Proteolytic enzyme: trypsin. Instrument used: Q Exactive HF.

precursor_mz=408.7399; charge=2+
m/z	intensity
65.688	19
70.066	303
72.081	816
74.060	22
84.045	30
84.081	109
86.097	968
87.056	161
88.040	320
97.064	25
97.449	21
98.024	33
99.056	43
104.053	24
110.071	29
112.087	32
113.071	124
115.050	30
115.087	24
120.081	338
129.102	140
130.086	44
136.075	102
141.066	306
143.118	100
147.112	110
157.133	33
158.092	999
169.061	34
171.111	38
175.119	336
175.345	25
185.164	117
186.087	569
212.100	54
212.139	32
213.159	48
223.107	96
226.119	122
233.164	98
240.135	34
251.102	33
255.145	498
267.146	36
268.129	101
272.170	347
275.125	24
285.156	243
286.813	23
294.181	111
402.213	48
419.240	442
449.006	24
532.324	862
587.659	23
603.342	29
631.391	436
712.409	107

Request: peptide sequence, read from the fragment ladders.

The neutral mass is 815.465 Da for the 2+ precursor at m/z 408.7399.

y series | from C-terminus | start H2O + H+ (19.018):
y1 175.119: +156.101 = R
y2 272.170: +97.051 = P
y3 419.240: +147.070 = F
y4 532.324: +113.084 = L/I
y5 631.391: +99.067 = V
Beyond the last y ion, up to the whole peptide (MH+): 185.08 = a gap that fits A + N, or G + Q (order open)

In the b series, reading runs from the N-terminus and begins at a proton (1.007):
b2 186.087: +185.080 = a gap that fits A + N, or G + Q (order open)
b3 285.156: +99.069 = V

Partial sequence: {185.080}VLFPR. Mass does not tell L from I, so L stands for either.

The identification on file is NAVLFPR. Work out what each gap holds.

185.080: NA, 185.080 by calculation
The peptide's calculated mass is 815.465 Da.

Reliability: 0.95
Ion assignments: 70.066 P immonium | 72.081 V immonium | 86.097 L/I immonium | 87.056 a1 | 112.087 R-NH3 immonium | 120.081 F immonium | 143.118 internal AV-CO | 158.092 a2 | 169.061 b2-NH3 | 171.111 internal AV | 175.119 y1 | 185.164 internal VL-CO | 186.087 b2 | 213.159 internal VL | 255.145 y2-NH3 | 267.146 b3-H2O | 268.129 b3-NH3 | 272.170 y2 | 285.156 b3 | 402.213 y3-NH3 | 419.240 y3 | 532.324 y4 | 631.391 y5